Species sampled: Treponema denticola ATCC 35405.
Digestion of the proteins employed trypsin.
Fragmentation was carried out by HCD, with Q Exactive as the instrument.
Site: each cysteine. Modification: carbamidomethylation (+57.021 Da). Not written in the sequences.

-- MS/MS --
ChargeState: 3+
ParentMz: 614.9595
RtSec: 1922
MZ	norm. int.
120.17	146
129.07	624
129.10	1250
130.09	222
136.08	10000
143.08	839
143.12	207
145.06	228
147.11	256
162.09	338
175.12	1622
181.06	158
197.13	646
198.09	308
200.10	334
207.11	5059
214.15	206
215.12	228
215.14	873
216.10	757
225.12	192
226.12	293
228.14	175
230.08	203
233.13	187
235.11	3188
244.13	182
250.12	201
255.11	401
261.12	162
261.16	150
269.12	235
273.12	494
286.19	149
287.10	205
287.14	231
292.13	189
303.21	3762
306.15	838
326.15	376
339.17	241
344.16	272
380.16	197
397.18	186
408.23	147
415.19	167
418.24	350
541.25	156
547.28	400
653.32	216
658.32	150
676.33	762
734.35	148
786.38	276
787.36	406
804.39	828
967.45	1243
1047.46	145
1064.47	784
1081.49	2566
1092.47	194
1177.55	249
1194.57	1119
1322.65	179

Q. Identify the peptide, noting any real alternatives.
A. {"YAAAGSQINYQEEDKR": "99%"}

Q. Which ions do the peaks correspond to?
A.
y_1: 175.12
y_2: 303.21
y_3: 418.24
y_4: 547.28
y_5: 676.33
y_6: 804.39
y_7: 967.45
y_8: 1081.49
y_8 2+: 541.25
y_9: 1194.57
y_10: 1322.65
b_2: 235.11
b_3: 306.15
y_2-NH3: 286.19
y_5-H2O: 658.32
y_6-H2O: 786.38
y_6-NH3: 787.36
y_8-NH3: 1064.47
y_9-NH3: 1177.55
a_2: 207.11
int(AG): 129.07
int(AA): 143.08
int(GS): 145.06
int(SQ-H2O): 198.09
int(AAG): 200.10
int(SQ): 216.10
int(IN): 228.14
int(DK): 244.13
int(GSQ-H2O): 255.11
int(GSQ): 273.12
int(AAGS): 287.14
int(YQ): 292.13
int(AGSQ): 344.16
immonium Y: 136.08

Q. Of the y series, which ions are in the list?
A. y1, y2, y3, y4, y5, y6, y7, y8, y9 and y10.